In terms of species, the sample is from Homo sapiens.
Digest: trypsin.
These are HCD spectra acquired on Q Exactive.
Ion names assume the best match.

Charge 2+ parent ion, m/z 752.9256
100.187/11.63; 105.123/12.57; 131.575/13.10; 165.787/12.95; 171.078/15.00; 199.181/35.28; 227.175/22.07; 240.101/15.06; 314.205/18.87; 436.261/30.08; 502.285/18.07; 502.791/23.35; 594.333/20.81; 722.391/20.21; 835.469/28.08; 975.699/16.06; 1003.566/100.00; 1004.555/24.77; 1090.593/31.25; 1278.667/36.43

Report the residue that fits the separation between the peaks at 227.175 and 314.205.
The observed gap, 87.030, agrees with the residue mass of serine (S), 87.032.

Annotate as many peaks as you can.
1003.57 is y10, 1278.67 is y13, 199.18 is a2, 1090.59 is y11, 436.26 is y4, 835.47 is y8, 227.18 is b2, 594.33 is y6, 722.39 is y7, 314.21 is b3, 502.29 is b5

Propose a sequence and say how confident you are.
LLSTSPALQGTPASR(+6), probability 0.99

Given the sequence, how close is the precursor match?
Since the calculated m/z is 752.9249, the error works out to +0.9 ppm.